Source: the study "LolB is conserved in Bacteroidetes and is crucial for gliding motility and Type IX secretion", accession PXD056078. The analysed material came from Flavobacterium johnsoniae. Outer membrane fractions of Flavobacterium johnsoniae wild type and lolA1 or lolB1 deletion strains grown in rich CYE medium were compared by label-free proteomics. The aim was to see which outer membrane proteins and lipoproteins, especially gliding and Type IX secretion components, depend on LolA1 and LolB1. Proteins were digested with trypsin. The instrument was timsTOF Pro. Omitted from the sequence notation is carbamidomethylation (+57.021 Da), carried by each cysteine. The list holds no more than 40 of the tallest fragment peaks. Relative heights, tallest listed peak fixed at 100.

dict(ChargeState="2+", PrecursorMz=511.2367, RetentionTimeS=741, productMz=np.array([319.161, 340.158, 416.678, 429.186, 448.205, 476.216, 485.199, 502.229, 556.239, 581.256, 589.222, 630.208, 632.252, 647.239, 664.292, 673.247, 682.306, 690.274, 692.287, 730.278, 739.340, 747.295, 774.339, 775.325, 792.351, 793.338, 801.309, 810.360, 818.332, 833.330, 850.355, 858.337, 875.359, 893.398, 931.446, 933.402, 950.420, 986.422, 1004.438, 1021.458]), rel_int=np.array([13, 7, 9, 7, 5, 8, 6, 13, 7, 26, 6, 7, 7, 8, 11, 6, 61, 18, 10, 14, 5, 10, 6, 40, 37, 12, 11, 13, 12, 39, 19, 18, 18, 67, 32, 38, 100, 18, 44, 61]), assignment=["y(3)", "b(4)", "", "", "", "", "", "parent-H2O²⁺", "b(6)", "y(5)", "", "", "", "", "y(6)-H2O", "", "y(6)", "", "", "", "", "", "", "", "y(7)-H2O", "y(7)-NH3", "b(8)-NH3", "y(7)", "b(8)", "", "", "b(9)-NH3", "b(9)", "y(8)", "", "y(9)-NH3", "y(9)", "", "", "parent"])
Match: AGT(-h2o)QTDFDGK 85%
Molecular formula: C43H64N12O17; Precursor mass error: +7.4 ppm; Explained intensity: 62%; Bonds covered: 9 of 9; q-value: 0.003; From protein: TonB-linked outer membrane protein, SusC/RagA family (SAMN05444388_103393, A0A1M5LAZ5); Position in protein: 51-60; Taxon: Flavobacterium johnsoniae; Measured neutral mass: 1020.459 Da